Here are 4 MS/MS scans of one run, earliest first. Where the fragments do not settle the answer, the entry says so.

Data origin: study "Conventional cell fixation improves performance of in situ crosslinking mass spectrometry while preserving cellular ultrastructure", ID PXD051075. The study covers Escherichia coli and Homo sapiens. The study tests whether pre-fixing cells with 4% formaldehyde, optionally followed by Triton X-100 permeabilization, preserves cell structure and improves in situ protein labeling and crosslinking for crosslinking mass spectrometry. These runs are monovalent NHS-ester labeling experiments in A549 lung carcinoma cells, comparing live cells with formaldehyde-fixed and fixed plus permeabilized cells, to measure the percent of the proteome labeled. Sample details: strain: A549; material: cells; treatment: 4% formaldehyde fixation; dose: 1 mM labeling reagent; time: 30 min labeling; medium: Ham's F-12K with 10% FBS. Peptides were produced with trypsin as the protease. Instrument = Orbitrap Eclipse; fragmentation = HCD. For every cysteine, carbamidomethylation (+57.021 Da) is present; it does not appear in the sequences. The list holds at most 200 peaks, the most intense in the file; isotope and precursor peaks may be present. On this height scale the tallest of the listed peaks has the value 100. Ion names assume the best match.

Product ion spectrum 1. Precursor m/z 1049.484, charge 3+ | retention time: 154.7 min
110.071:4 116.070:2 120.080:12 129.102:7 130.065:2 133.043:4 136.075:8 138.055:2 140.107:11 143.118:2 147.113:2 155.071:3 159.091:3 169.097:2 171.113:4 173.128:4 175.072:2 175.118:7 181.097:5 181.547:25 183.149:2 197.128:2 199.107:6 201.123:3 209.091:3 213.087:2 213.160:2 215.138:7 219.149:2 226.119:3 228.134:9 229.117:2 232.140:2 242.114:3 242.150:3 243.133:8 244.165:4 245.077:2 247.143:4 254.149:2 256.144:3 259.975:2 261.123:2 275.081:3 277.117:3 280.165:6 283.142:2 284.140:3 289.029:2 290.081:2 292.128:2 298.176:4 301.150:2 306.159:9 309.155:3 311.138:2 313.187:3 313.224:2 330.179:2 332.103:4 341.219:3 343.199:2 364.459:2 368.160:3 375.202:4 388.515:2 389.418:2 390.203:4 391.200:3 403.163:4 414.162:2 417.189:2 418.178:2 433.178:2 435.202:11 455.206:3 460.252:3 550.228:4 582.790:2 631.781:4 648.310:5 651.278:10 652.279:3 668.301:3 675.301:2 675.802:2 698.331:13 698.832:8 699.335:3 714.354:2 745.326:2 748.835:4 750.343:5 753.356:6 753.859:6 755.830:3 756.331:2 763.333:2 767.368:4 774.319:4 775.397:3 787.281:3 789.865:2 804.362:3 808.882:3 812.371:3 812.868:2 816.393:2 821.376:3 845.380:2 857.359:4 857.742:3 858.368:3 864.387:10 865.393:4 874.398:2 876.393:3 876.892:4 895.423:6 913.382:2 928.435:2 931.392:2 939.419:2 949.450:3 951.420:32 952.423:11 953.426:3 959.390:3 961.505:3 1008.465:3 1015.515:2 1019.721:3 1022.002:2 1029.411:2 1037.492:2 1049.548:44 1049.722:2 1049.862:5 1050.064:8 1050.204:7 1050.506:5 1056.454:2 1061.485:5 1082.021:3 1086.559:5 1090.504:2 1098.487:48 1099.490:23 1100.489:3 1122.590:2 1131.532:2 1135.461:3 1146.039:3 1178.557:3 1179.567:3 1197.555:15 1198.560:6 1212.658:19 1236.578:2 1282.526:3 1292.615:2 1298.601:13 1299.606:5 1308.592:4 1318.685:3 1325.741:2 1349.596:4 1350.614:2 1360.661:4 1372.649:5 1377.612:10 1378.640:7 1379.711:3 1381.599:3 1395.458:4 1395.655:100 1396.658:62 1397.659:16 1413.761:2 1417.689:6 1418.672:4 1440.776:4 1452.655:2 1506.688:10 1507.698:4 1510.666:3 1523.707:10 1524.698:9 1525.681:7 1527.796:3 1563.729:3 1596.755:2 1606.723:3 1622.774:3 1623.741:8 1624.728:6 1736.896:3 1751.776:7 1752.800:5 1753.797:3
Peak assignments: 120.080: imm(F); 133.043: imm(C(cam)); 136.075: imm(Y); 159.091: imm(W); 171.113: int. PT-CO; 173.128: int. TV-CO; 175.118: y1; 181.097: int. PT-H2O; 199.107: int. PT; 201.123: int. TV; 215.138: a2; 219.149: int. FV-CO; 226.119: int. QP; 228.134: int. VQ; 243.133: b2; 245.077: int. DE; 247.143: int. FV; 256.144: int. PW-CO; 275.081: int. CGG; 280.165: int. PTV-H2O; 283.142: int. YF-CO; 284.140: int. PW; 290.081: int. EC; 298.176: int. PTV; 301.150: int. GN(+0.98)K; 306.159: y2; 311.138: int. YF; 332.103: int. CGGG; 368.160: int. GYF; 375.202: int. FVQ; 403.163: b3; 417.189: y3-H2O; 418.178: y3-NH3; 435.202: y3; 550.228: y4; 651.278: y5; 652.279: y5 13C; 698.331: y12++; 698.832: y12++ 13C; 699.335: y12++ 13C2; 750.343: y6; 753.356: y13-H2O++; 753.859: y13-H2O++ 13C; 812.371: b15++; 812.868: b15++ 13C; 857.359: b8; 858.368: b8 13C; 864.387: y7; 865.393: y7 13C; 876.393: b16++; 876.892: b16++ 13C; 951.420: y8; 952.423: y8 13C; 953.426: y8 13C2; 1029.411: b10; 1098.487: y9; 1099.490: y9 13C; 1100.489: y9 13C2; 1197.555: y10; 1198.560: y10 13C; 1298.601: y11; 1299.606: y11 13C; 1372.649: y25++; 1378.640: y12-NH3; 1395.655: y12; 1396.658: y12 13C; 1397.659: y12 13C2; 1452.655: y26++; 1506.688: y13-NH3; 1507.698: y13-NH3 13C; 1523.707: y13; 1524.698: y13 13C; 1622.774: y14; 1751.776: b16
Match: LECGGGPWGN(+0.98)KGYFVQPTVFSNVTDEMR, 85%; or none of these, 15%
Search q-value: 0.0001
Source protein: Aldehyde dehydrogenase 1A1 (ALDH1A1, P00352)
Precursor neutral mass: 3145.430 Da

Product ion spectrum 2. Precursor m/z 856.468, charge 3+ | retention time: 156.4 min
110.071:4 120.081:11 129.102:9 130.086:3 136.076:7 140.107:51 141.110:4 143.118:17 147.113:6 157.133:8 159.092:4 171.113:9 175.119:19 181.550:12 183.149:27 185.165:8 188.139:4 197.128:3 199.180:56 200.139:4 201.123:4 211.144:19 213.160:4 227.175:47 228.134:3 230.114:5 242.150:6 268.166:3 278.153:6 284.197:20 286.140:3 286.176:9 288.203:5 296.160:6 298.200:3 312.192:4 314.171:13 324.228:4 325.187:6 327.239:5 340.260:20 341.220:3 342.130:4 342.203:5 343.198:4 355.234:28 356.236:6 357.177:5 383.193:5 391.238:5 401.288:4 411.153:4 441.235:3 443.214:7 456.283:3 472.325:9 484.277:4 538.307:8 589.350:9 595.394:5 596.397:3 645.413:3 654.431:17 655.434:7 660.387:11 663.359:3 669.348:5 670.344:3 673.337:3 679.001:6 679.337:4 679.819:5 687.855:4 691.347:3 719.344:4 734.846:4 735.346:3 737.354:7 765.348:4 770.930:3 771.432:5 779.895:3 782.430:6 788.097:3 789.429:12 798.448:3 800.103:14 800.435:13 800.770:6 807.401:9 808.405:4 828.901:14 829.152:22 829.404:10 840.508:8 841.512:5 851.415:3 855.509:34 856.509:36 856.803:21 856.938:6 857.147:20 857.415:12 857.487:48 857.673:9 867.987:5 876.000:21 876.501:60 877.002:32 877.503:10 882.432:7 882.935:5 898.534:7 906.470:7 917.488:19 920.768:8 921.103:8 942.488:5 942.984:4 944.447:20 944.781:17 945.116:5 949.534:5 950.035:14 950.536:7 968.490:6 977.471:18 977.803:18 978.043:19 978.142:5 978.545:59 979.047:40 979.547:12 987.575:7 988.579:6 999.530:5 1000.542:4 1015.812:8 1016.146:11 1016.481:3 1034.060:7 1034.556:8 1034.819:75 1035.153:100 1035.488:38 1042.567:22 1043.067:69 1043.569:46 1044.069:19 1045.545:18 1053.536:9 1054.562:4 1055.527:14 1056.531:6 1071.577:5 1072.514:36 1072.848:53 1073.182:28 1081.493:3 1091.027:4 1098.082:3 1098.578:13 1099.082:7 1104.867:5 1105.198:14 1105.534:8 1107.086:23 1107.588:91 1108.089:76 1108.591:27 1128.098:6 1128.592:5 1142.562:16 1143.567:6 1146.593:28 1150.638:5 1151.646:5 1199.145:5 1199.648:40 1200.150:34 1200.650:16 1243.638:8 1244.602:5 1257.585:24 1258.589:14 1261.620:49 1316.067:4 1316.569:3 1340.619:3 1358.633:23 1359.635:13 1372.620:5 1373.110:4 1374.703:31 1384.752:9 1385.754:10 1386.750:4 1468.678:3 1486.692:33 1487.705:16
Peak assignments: 110.071: imm(H); 120.081: imm(F); 136.076: imm(Y); 143.118: a2; 159.092: imm(W); 171.113: b2; 175.119: y1; 327.239: a3; 355.234: b3; 356.236: b3 13C; 456.283: a4; 484.277: b4; 654.431: y6; 655.434: y6 13C; 770.930: y12++; 771.432: y12++ 13C; 840.508: y7; 841.512: y7 13C; 876.000: y14++; 949.534: y15++; 978.043: y16++; 987.575: y8; 988.579: y8 13C; 1034.060: y17-NH3++; 1034.556: y17-NH3++ 13C; 1042.567: y17++; 1098.082: y18-H2O++; 1098.578: y18-NH3++; 1099.082: y18-NH3++ 13C; 1107.086: y18++; 1150.638: y9; 1151.646: y9 13C; 1199.145: y19++; 1384.752: y11; 1385.754: y11 13C; 1386.750: y11 13C2
Match: AVK(+56.03)EEGFPIRPHYFWPLLVGR, 90%
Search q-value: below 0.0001
Source protein: Leucine-rich PPR motif-containing protein, mitochondrial (LRPPRC, P42704)
Precursor neutral mass: 2566.382 Da

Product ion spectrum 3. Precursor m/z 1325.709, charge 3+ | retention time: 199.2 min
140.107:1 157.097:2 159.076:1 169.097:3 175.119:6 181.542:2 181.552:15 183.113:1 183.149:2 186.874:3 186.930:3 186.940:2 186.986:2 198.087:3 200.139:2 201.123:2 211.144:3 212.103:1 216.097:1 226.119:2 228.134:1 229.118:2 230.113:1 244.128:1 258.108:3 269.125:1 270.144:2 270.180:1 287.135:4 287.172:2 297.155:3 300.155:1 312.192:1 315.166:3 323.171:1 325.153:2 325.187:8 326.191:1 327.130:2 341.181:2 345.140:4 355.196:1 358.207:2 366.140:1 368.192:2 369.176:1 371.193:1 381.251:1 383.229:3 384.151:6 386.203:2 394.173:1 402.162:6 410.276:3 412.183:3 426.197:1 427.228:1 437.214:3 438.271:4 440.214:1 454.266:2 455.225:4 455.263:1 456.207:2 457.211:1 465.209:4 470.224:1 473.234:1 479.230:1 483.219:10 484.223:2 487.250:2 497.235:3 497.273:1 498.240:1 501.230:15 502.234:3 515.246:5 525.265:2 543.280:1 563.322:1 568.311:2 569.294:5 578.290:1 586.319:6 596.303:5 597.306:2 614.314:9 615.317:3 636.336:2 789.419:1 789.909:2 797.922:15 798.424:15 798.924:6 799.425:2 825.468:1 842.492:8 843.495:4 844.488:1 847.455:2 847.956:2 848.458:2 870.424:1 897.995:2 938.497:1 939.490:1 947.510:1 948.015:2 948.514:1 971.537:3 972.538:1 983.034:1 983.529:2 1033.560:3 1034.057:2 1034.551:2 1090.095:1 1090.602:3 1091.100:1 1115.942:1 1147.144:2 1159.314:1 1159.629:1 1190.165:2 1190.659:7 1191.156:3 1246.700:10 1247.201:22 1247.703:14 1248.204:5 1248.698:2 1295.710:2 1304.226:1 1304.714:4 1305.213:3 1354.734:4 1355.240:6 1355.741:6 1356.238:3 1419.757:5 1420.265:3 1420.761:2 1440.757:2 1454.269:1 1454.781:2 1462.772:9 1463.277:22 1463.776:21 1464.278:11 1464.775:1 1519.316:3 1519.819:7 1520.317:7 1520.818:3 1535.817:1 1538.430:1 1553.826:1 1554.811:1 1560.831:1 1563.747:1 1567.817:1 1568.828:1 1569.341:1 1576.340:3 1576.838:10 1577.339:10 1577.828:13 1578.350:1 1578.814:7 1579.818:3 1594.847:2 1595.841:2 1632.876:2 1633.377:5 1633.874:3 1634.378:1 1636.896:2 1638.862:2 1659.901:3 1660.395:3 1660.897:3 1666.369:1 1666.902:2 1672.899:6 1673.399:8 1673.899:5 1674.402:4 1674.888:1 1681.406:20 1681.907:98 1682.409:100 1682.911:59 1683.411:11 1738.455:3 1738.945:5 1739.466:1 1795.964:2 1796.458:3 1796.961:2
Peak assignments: 157.097: b2; 175.119: y1; 198.087: int. GSA-H2O; 212.103: int. SAA-H2O; 216.097: int. GSA; 226.119: b3-H2O; 230.113: int. SAA; 244.128: b3; 258.108: int. AAD; 287.135: int. GSAA; 287.172: a4; 297.155: b4-H2O; 300.155: int. ADI; 315.166: b4; 325.187: int. PIN; 326.191: int. PIN 13C; 345.140: int. SAAD; 358.207: a5; 368.192: b5-H2O; 371.193: int. AADI; 386.203: b5; 438.271: int. IPIN; 473.234: a6; 483.219: b6-H2O; 484.223: b6-H2O 13C; 501.230: b6; 502.234: b6 13C; 586.319: a7; 596.303: b7-H2O; 597.306: b7-H2O 13C; 614.314: b7; 615.317: b7 13C; 797.922: y13++; 798.424: y13++ 13C; 798.924: y13++ 13C2; 799.425: y13++ 13C3; 825.468: y6-NH3; 842.492: y6; 843.495: y6 13C; 847.455: y14++; 847.956: y14++ 13C; 848.458: y14++ 13C2; 938.497: b10; 947.510: y16++; 948.015: y16++ 13C; 948.514: y16++ 13C2; 971.537: y7; 972.538: y7 13C; 983.034: y17++; 983.529: y17++ 13C; 1033.560: y18++; 1034.057: y18++ 13C; 1034.551: y18++ 13C2; 1090.095: y19++; 1090.602: y19++ 13C; 1091.100: y19++ 13C2; 1190.165: y21++; 1246.700: y22++; 1247.201: y22++ 13C; 1247.703: y22++ 13C2; 1248.204: y22++ 13C3; 1304.226: y23++; 1354.734: y24++; 1355.240: y24++ 13C; 1355.741: y24++ 13C2; 1356.238: y24++ 13C3; 1454.269: y26-NH3++; 1454.781: y26-NH3++ 13C; 1462.772: y26++; 1463.277: y26++ 13C; 1463.776: y26++ 13C2; 1464.278: y26++ 13C3; 1519.316: y27++; 1519.819: y27++ 13C; 1520.317: y27++ 13C2; 1520.818: y27++ 13C3; 1567.817: y28-NH3++; 1576.340: y28++; 1576.838: y13-H2O; 1594.847: y13; 1595.841: y13 13C; 1632.876: y29++; 1633.377: y29++ 13C; 1633.874: y29++ 13C2; 1634.378: y29++ 13C3; 1672.899: y30-NH3++; 1673.399: y30-NH3++ 13C; 1673.899: y30-NH3++ 13C2; 1674.402: y30-NH3++ 13C3; 1681.406: y30++
Match: VGSAADIPINISETDLSLLTATVVPPSGREEPCLLK(+56.03)R, 80%; or none of these, 20%
Precursor neutral mass: 3974.105 Da

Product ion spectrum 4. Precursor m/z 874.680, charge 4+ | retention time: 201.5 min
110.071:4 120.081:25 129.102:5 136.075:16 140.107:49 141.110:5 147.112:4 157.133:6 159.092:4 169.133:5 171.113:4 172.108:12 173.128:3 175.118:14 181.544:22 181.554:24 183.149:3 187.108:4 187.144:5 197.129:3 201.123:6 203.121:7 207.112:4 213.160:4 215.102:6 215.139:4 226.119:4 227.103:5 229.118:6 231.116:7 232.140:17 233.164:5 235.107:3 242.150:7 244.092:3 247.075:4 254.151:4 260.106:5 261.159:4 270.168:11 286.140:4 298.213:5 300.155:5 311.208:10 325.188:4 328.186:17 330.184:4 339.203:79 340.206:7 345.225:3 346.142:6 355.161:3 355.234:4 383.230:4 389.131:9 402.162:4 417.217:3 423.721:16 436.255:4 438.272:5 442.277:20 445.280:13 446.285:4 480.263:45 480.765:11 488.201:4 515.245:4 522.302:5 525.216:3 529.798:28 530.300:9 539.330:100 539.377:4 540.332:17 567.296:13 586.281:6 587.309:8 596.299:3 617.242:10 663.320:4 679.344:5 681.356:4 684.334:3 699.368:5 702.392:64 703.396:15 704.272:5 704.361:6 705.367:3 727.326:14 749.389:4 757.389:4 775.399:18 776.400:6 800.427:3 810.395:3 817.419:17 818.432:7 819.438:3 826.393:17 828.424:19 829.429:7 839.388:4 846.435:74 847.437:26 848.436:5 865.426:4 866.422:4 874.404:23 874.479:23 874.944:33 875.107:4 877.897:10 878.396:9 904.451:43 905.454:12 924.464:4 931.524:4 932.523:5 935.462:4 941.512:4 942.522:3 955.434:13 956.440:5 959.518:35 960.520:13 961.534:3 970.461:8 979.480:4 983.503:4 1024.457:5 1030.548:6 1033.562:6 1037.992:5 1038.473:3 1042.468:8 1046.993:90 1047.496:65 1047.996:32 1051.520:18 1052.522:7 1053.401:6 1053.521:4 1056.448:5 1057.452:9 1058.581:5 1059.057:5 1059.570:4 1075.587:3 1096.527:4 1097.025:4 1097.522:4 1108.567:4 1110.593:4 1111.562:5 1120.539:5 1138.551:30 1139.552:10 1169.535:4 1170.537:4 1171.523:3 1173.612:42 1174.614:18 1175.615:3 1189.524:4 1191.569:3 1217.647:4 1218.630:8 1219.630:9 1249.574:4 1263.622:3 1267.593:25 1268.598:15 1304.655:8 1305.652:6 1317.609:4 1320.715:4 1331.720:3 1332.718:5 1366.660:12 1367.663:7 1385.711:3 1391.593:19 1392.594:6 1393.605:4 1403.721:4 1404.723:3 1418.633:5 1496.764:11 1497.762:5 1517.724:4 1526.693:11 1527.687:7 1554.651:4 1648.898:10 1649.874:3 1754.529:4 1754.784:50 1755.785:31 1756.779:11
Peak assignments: 120.081: imm(F); 136.075: imm(Y); 169.133: int. VP-CO; 171.113: int. LG; 175.118: y1; 187.108: int. VD-CO; 197.129: int. VP; 201.123: int. VE-CO; 203.121: int. MV-CO; 207.112: int. SF-CO; 213.160: int. IV; 215.102: int. VD; 229.118: int. VE; 231.116: int. MV; 232.140: y2; 233.164: a2; 235.107: int. SF; 242.150: int. GK(+56.03); 244.092: int. GDA; 247.075: int. DM; 254.151: int. VPG; 260.106: int. CV; 261.159: b2; 270.168: y5++; 298.213: int. LK(+56.03); 328.186: int. IVD; 339.203: int. PGK(+56.03); 340.206: int. PGK(+56.03) 13C; 345.225: y3; 346.142: int. VDM; 355.234: int. AAIV; 389.131: int. PMC; 423.721: b8++; 436.255: int. PGK(+56.03)P; 438.272: int. VPGK(+56.03); 442.277: y4; 445.280: b3; 446.285: b3 13C; 480.263: b9++; 480.765: b9++ 13C; 488.201: int. PMCV; 522.302: y5-NH3; 529.798: b10++; 530.300: b10++ 13C; 539.330: y5; 540.332: y5 13C; 567.296: int. PGK(+56.03)PM; 587.309: b11++; 617.242: int. PMCVE; 702.392: y6; 703.396: y6 13C; 704.272: int. PMCVES; 704.361: b6; 705.367: b6 13C; 727.326: int. PGK(+56.03)PMC; 757.389: b7-H2O; 775.399: b7; 776.400: b7 13C; 817.419: y7; 828.424: b8-H2O; 829.429: b8-H2O 13C; 846.435: b8; 847.437: b8 13C; 848.436: b8 13C2; 877.897: y15++; 878.396: y15++ 13C; 904.451: y8; 905.454: y8 13C; 931.524: a9; 941.512: b9-H2O; 942.522: b9-H2O 13C; 959.518: b9; 960.520: b9 13C; 1037.992: y18-H2O++; 1038.473: y18-NH3++; 1046.993: y18++; 1047.496: y18++ 13C; 1047.996: y18++ 13C2; 1051.520: y9; 1052.522: y9 13C; 1053.521: y9 13C2; 1058.581: b10; 1096.527: y19++; 1097.025: y19++ 13C; 1097.522: y19++ 13C2; 1120.539: y10-H2O; 1138.551: y10; 1139.552: y10 13C; 1173.612: b11; 1174.614: b11 13C; 1175.615: b11 13C2; 1249.574: y11-H2O; 1267.593: y11; 1268.598: y11 13C; 1304.655: b12; 1305.652: b12 13C; 1366.660: y12; 1367.663: y12 13C; 1385.711: b13-H2O; 1403.721: b13; 1404.723: b13 13C; 1526.693: y13; 1527.687: y13 13C; 1754.784: y15; 1755.785: y15 13C; 1756.779: y15 13C2
Match: FLK(+56.03)SGDAAIVDMVPGK(+56.03)PMCVESFSDYPPLGR, 65%; or none of these, 35%
Precursor neutral mass: 3494.691 Da